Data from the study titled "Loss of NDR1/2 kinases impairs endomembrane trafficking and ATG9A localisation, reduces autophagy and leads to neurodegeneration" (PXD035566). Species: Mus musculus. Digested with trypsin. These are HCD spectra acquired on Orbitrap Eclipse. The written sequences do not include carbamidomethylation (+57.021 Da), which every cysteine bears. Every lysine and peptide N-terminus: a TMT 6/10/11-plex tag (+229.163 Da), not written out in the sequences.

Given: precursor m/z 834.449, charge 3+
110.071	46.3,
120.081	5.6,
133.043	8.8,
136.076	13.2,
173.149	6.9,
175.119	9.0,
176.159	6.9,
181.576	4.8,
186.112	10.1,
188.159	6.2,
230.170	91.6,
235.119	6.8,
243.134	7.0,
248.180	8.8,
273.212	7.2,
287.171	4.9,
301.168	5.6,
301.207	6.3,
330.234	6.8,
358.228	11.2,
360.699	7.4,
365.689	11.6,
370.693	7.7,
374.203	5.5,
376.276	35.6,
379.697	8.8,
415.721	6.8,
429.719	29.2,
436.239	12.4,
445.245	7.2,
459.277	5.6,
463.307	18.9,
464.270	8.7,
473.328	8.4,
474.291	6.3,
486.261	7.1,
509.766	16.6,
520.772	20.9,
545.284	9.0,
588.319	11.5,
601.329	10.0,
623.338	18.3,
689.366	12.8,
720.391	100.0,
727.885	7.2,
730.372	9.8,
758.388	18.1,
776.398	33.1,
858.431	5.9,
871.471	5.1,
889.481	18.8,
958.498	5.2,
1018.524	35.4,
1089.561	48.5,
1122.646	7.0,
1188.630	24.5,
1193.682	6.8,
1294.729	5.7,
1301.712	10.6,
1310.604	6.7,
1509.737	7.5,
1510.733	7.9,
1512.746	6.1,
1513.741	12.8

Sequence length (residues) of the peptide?
Its length is 18 residues.

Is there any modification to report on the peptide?
No modifications to list.

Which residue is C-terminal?
The residue is lysine (K).

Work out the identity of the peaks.
Imm-H (110.071), Imm-C(cam) (133.043), tag ion (230.170), HP internal (235.119), LE internal (243.134), a1 (330.234), b1 (358.228), y4^2+ (360.699), y1 (376.276), b2 (459.277), y2 (463.307), b3 (588.319), y3 (623.338), b4 (689.366), y4 (720.391), b5-H2O (758.388), b5 (776.398), b6-H2O (871.471), b6 (889.481), y6 (958.498), b7 (1018.524), b8 (1089.561), b9 (1188.630), b10 (1301.712)

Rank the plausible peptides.
QTETSLEAVLLETHPCSK
Chance of being right: 99%

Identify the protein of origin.
Proteasome assembly chaperone 1 (Psmg1, Q9JK23), residues 54 to 71.

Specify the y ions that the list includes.
y1, y2, y3, y4 and y6.